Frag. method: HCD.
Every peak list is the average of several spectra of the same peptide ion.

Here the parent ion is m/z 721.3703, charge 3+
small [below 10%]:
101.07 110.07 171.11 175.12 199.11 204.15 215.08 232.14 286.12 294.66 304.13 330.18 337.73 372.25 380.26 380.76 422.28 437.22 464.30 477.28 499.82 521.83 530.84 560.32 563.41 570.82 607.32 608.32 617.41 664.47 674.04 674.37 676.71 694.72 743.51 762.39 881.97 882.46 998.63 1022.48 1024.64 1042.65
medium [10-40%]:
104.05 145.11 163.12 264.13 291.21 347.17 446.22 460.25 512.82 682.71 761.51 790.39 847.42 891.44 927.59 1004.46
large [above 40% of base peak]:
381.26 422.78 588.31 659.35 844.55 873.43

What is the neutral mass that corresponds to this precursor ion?
That works out to 2161.089 Da: (m/z − 1.00728) × 3.

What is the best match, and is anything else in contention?
[iTRAQ4plex]-SDLQAMTMPTT[Phospho]PTK[iTRAQ4plex]K[iTRAQ4plex] [0.95]

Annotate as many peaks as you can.
381.26,y(4)++
659.35,b(5)
422.78,y(5)-H3PO4++
588.31,b(4)
873.43,b(7)-H2O
844.55,y(5)-H3PO4
761.51,y(4)
347.17,b(2)
104.05,imm(M)
790.39,b(6)
891.44,b(7)
460.25,b(3)
291.21,y(1)
145.11,whole tag
1004.46,b(8)-H2O
563.41,y(2)
1022.48,b(8)
521.83,y(7)-H3PO4++
570.82,y(7)++
1042.65,y(7)-H3PO4
199.11,internal PT
560.32,a(4)
232.14,b(1)
304.13,internal AMT
372.25,y(4)-H2O++
286.12,internal AMT-H2O
101.07,imm(Q)
743.51,y(4)-H2O
762.39,a(6)
204.15,a(1)
171.11,internal PT-CO